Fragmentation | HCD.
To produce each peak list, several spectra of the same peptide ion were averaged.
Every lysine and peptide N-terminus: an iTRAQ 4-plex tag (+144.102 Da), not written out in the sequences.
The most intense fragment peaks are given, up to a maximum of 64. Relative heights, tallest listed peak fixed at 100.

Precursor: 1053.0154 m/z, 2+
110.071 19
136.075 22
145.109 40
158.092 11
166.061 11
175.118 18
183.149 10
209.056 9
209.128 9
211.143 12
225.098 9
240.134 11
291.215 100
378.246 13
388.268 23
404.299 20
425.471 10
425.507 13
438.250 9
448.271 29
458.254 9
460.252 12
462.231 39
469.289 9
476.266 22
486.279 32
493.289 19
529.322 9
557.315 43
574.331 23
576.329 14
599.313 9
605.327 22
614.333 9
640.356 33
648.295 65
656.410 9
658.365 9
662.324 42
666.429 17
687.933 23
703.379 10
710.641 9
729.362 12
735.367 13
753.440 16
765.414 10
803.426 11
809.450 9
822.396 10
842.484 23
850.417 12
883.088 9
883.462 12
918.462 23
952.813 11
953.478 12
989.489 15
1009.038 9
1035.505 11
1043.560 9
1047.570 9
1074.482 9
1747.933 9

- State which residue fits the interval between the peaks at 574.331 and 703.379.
  The gap equals 129.048 and corresponds to glutamate (E), which has a residue mass of 129.043.

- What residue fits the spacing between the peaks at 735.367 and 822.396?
  Observed difference: 87.029. Matching residue: serine (S). Residue mass: 87.032.

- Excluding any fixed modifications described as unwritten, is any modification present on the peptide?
  No, there is none to report.

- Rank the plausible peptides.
  MSLQMSHDISQEALNTR [very high, 99%]

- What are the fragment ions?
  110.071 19 immonium H
136.075 22 ?
145.109 40 cleaved tag
158.092 11 y1-NH3
166.061 11 ?
175.118 18 y1
183.149 10 ?
209.056 9 ?
209.128 9 ?
211.143 12 ?
225.098 9 ?
240.134 11 ?
291.215 100 ?
378.246 13 ?
388.268 23 ?
404.299 20 ?
425.471 10 ?
425.507 13 ?
438.250 9 ?
448.271 29 a3
458.254 9 b3-H2O
460.252 12 ?
462.231 39 ?
469.289 9 ?
476.266 22 b3
486.279 32 ?
493.289 19 ?
529.322 9 ?
557.315 43 ?
574.331 23 y5
576.329 14 ?
599.313 9 ?
605.327 22 ?
614.333 9 ?
640.356 33 ?
648.295 65 ?
656.410 9 ?
658.365 9 ?
662.324 42 ?
666.429 17 ?
687.933 23 ?
703.379 10 y6
710.641 9 ?
729.362 12 ?
735.367 13 b5
753.440 16 ?
765.414 10 ?
803.426 11 ?
809.450 9 ?
822.396 10 b6
842.484 23 ?
850.417 12 ?
883.088 9 ?
883.462 12 ?
918.462 23 y8
952.813 11 ?
953.478 12 ?
989.489 15 ?
1009.038 9 ?
1035.505 11 ?
1043.560 9 ?
1047.570 9 ?
1074.482 9 b8
1747.933 9 ?